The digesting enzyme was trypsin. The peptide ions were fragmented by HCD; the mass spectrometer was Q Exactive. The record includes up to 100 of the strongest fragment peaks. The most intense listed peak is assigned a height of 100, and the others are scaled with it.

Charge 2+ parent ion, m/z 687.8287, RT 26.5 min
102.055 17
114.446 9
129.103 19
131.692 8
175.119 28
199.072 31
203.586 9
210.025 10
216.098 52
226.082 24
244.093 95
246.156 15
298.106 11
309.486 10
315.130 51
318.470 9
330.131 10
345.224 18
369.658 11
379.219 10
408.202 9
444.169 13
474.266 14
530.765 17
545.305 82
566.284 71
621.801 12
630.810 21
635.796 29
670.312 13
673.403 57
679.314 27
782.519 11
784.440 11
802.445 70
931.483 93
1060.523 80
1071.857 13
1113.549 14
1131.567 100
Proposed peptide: NEAEEEKAEVAR
Chance of being right: 0.99
Other possibilities: nothing close
Formula: C55H91N17O24
Intensity explained: 83%
Measured neutral mass: 1373.643 Da
Peak identities: imm. E 102.055, y1 175.119, a2 216.098, b2-H2O 226.082, b2 244.093, y2 246.156, b3-NH3 298.106, b3 315.130, int. EAE 330.131, y3 345.224, b4 444.169, y4 474.266, y9²⁺ 530.765, y5 545.305, y10²⁺ 566.284, y11-H2O²⁺ 621.801, y11²⁺ 630.810, y6 673.403, precursor-NH3²⁺ 679.314, y7-H2O 784.440, y7 802.445, y8 931.483, y9 1060.523, y10-H2O 1113.549, y10 1131.567